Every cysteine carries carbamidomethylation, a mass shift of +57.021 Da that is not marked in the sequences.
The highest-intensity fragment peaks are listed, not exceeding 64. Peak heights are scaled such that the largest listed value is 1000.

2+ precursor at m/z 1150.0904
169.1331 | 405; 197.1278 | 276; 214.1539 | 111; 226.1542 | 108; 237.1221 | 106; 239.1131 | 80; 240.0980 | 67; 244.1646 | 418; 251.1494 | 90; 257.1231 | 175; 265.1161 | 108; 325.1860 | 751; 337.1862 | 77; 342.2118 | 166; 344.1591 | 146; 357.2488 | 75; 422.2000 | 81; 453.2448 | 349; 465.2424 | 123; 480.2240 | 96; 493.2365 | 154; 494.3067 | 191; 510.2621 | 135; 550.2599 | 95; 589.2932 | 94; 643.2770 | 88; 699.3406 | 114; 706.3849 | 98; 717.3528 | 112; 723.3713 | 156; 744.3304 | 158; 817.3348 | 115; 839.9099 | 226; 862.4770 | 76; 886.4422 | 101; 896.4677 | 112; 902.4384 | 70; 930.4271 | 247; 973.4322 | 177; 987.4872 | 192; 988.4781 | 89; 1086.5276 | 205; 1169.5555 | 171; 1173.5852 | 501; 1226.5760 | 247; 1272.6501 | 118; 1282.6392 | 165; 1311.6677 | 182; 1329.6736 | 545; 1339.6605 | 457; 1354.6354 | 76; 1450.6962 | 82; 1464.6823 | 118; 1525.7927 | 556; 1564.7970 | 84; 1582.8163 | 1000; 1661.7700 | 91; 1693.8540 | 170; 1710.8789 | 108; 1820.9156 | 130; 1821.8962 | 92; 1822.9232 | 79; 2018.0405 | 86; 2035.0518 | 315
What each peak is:
244.1646: y2
357.2488: y3
494.3067: y4
723.3713: y7
886.4422: y8
987.4872: y9
1173.5852: y11
1272.6501: y12
1329.6736: y13
1525.7927: y15
1582.8163: y16
1710.8789: y17
2035.0518: y20
265.1161: b2
589.2932: b5
717.3528: b6
226.1542: y2-H2O
1311.6677: y13-H2O
1564.7970: y16-H2O
1693.8540: y17-NH3
1820.9156: y18-H2O
1821.8962: y18-NH3
2018.0405: y20-NH3
344.1591: b3-H2O
699.3406: b6-H2O
237.1221: a2
169.1331: int(PV-CO)
197.1278: int(PV)
251.1494: int(HI)
257.1231: int(QQ)
325.1860: int(PVQ)
453.2448: int(PVQQ)
510.2621: int(PVQQG)
Match: YTPVQQGPVGVSVTYGGDHIPK (firm)
Modified residues: none
Elemental formula: C104H159N27O32
Theoretical neutral mass: 2298.1644 Da
Precursor mass error: +0.8 ppm
Share of listed intensity explained: 66%
Cleavages seen: 13 of 21
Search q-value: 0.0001
Protein match: Filamin A (Flna, A0A8I5ZV49)
Location: 937-958
Protein's organism: Rattus norvegicus
Measured neutral mass: 2298.166 Da
Stretches of unproven order: Y1-T2, P3-Q5, P8-V9, S12-V13, G16-D18, P21-K22

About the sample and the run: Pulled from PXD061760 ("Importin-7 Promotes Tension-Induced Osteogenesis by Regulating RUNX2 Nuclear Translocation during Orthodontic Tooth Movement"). Sample species: Rattus norvegicus. Recorded for this sample: material: bone marrow mesenchymal stem cells (lysate); pull-down: anti-IPO7 antibody; extract: immunoprecipitate. Enzyme used for proteolysis: trypsin. The mass spectrometer used for acquisition was Q Exactive. The software merged each recognised isotope cluster into one peak at charge 1.